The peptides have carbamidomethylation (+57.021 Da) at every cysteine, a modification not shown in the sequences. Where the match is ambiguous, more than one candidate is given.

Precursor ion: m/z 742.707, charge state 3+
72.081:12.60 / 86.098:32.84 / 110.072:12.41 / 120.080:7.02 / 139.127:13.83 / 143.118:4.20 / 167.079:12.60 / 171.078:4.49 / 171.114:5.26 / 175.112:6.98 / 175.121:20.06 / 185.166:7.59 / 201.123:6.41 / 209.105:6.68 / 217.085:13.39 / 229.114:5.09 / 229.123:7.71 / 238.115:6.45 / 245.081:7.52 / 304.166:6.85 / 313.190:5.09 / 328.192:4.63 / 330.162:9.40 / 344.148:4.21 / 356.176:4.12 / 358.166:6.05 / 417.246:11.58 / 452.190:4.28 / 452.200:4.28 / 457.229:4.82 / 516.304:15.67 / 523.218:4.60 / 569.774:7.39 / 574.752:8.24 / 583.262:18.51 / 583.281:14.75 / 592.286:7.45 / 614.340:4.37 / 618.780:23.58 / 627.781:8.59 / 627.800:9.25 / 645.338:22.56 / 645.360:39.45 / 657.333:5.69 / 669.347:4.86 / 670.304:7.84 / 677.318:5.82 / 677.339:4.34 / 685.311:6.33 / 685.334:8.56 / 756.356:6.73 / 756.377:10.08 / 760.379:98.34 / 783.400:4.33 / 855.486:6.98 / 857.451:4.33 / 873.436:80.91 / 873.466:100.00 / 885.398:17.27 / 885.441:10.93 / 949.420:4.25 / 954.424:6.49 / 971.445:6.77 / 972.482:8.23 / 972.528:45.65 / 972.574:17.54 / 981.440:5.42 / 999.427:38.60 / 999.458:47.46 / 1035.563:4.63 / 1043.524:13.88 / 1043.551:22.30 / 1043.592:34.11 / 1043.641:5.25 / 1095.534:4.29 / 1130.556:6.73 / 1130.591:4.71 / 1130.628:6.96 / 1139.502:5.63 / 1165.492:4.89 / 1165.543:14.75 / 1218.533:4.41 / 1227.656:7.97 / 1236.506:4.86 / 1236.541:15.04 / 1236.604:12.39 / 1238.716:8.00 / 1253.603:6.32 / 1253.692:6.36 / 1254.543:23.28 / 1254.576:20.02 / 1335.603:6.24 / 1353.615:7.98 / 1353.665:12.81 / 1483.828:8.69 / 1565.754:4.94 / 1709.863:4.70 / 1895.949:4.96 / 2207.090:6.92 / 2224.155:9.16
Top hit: TDLFAHAENPSAVLDEVIER
Confidence: near certain
Modifications: none; Elemental formula: C97H152N26O34; Intensity explained: 55%; Backbone bonds with an ion: 16 of 19; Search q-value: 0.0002; Precursor neutral mass: 2225.099 Da
Ion assignments:
| m/z | ion |
|---|---|
| 873.466 | y7 |
| 760.379 | y6 |
| 999.458 | b9 |
| 972.528 | y8 |
| 645.360 | y5 |
| 1043.592 | y9 |
| 86.098 | imm. L/I |
| 618.780 | b12-H2O²⁺ |
| 175.121 | y1 |
| 1254.576 | b12 |
| 583.262 | b11-H2O²⁺ |
| 885.398 | b8 |
| 516.304 | y4 |
| 1236.541 | b12-H2O |
| 1165.543 | b11-H2O |
| 217.085 | b2 |
| 1353.665 | b13 |
| 72.081 | imm. V |
| 110.072 | imm. H |
| 417.246 | y3 |
| 756.377 | b7 |
| 330.162 | b3 |
| 627.800 | b12²⁺ |
| 685.334 | b6 |
| 1227.656 | y11 |
| 120.080 | imm. F |
| 304.166 | y2 |
| 209.105 | AH internal |
| 677.318 | b13²⁺ |
| 657.333 | a6 |
| 981.440 | b9-H2O |
| 171.114 | AV internal |
| 457.229 | VLDE internal |
| 1130.591 | y10 |
| 614.340 | y11²⁺ |
| 452.190 | HAEN internal |
| 344.148 | DEV internal |
| 143.118 | AV-CO internal |

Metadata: Species of origin: Streptomyces globisporus. Sample conditions: material: mycelium; setting: rhizosphere isolate of wild medicinal plants; medium: ISP-4 broth; time: 3 days growth; extract: intracellular proteins, tryptic digest. Enzymatic digestion was performed using trypsin. Spectra from TripleTOF 5600.